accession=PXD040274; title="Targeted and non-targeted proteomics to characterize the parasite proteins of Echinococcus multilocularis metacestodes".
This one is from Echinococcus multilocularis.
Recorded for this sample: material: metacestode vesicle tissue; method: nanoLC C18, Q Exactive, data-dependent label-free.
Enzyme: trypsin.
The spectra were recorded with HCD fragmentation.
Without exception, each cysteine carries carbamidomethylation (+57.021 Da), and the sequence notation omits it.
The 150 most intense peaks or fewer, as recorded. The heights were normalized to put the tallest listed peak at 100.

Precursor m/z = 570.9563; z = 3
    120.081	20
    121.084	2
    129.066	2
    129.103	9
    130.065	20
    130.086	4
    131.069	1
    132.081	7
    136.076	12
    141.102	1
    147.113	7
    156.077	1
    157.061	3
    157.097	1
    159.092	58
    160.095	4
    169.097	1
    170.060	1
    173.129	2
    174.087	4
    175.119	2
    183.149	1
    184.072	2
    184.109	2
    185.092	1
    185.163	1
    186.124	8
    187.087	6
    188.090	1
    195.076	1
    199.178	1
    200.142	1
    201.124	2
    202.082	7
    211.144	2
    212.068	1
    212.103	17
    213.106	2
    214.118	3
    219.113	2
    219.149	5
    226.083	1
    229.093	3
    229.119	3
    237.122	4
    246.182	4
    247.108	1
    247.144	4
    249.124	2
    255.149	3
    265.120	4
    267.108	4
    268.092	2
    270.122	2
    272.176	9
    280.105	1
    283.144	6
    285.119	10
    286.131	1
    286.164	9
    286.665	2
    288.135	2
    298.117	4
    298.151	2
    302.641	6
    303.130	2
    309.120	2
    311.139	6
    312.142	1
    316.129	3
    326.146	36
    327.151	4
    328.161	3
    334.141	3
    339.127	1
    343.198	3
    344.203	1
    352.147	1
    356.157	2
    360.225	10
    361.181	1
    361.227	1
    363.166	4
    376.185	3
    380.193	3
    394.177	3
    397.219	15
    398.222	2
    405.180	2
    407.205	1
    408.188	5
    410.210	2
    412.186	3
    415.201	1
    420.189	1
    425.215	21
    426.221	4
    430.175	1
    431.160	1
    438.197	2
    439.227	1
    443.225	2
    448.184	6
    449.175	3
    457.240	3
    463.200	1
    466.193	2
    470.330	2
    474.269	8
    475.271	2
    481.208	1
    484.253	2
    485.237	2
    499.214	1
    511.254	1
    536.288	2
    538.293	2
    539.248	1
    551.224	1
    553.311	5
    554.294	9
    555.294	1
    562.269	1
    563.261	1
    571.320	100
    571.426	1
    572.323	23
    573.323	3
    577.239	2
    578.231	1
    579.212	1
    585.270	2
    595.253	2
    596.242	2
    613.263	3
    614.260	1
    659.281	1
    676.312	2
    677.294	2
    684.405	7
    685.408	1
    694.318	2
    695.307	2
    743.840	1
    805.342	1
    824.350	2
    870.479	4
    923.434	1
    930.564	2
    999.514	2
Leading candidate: NSTYFVEWIPNNVK
Match confidence: secure
Modified residues: none; Mass error: +3.4 ppm; Cleavages seen: 11 of 13; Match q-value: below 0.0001; Protein match: Tubulin beta-3 chain (TUB-3, Q9NFZ5); Location: 337-350; Taxon: Echinococcus multilocularis
Marked peaks:
147.113	y1+ +K
246.182	y2+ +V
360.225	y3+ +N
474.269	y4+ +N
286.164	y5++ +P
684.405	y6+ +I
870.479	y7+ +W
202.082	b2+ +NS
303.130	b3+ +T
466.193	b4+ +Y
613.263	b5+ +F
129.103	y1-H2O+
130.086	y1-NH3+
343.198	y3-NH3+
457.240	y4-NH3+
554.294	y5-NH3+
184.072	b2-H2O+
285.119	b3-H2O+
448.184	b4-H2O+
595.253	b5-H2O+
694.318	b6-H2O+
695.307	b6-NH3+
824.350	b7-NH3+
174.087	a2+
438.197	a4+
585.270	a5+
183.149	IP-CO internal
184.109	PN-CO internal
186.124	NV-CO internal
201.124	VE-CO internal
211.144	IP internal
212.103	PN internal
214.118	NV internal
219.149	FV-CO internal
229.093	NN internal
229.119	VE internal
237.122	TY-CO internal
247.108	TY-H2O internal
247.144	FV internal
265.120	TY internal
283.144	YF-CO internal
288.135	EW-CO internal
298.117	EW-H2O internal
311.139	YF internal
316.129	EW internal
326.146	PNN internal
328.161	NNV internal
376.185	FVE internal
394.177	TYF-H2O internal
410.210	YFV internal
412.186	TYF internal
415.201	VEW internal
425.215	PNNV internal
439.227	IPNN internal
511.254	TYFV internal
539.248	YFVE internal
562.269	FVEW internal
120.081	Imm-F
136.076	Imm-Y
159.092	Imm-W
121.084	Imm-F isotope
160.095	Imm-W isotope
213.106	PN internal isotope
286.665	y5++ isotope
312.142	YF internal isotope
327.151	PNN internal isotope
344.203	y3-NH3+ isotope
361.227	y3+ isotope
426.221	PNNV internal isotope
475.271	y4+ isotope
555.294	y5-NH3+ isotope
685.408	y6+ isotope